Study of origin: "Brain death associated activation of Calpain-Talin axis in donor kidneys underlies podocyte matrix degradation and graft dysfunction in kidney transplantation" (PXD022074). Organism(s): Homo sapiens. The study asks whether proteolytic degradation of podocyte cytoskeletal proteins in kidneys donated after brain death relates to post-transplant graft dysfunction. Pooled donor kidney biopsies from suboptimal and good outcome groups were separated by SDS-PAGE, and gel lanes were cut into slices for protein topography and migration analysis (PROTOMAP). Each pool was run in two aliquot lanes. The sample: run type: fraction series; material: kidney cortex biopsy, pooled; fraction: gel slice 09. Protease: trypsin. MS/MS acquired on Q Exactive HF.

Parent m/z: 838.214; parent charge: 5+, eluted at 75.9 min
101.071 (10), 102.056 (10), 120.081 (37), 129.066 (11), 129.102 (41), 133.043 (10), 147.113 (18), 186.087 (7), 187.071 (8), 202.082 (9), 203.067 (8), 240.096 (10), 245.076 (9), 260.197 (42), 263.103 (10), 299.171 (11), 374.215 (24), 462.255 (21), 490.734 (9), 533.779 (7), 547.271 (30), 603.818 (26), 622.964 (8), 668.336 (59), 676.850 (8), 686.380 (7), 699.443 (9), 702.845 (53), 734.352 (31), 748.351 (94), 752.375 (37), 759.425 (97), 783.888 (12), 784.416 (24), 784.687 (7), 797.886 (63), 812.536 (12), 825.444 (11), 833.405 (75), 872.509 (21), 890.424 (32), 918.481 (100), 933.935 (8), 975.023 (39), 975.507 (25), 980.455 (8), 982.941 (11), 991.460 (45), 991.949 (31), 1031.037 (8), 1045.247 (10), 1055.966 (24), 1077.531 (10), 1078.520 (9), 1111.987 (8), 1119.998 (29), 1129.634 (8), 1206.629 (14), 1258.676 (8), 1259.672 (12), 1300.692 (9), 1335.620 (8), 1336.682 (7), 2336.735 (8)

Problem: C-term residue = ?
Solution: Lysine, K.

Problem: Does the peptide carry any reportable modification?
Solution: Yes, record carbamidomethylation on C13.

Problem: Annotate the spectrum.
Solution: {"Q immonium": 101.071, "E immonium": 102.056, "F immonium": 120.081, "y1-H2O": 129.102, "C(cam) immonium": 133.043, "y1": 147.113, "int AN": 186.087, "int GE": 187.071, "int NS": 202.082, "int SD": 203.067, "int DE": 245.076, "y2": 260.197, "int QLG": 299.171, "y4": 462.255, "b9++": 490.734, "b10++": 547.271, "b11++": 603.818, "b17+++": 622.964, "b12++": 668.336, "y12++": 686.380, "b13++": 748.351, "y7": 759.425, "b21+++": 784.687, "b14++": 797.886, "y14++": 825.444, "b15++": 833.405, "y8": 872.509, "b16++": 890.424, "y16++": 918.481, "b17++": 933.935, "y17++": 975.023, "b9": 980.455, "b18-NH3++": 982.941, "b18++": 991.460, "b19++": 1055.966, "b20++": 1119.998, "y10": 1129.634, "b11": 1206.629, "y11": 1258.676, "y11 13C": 1259.672}

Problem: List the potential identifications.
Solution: {"AAATDHRQELIEC[Carbamidomethyl]VANSDEQLGEMFLEEKIPSISDLK": 0.99}

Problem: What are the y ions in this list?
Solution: y1, y2, y4, y7, y8, y10, y11, y12, y14, y16 and y17.

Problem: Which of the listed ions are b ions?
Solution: b9, b10, b11, b12, b13, b14, b15, b16, b17, b18, b19, b20 and b21.

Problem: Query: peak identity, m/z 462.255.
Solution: The annotation at m/z 462.255 is y4, which stands for the last 4 residues (SDLK), charge 1+.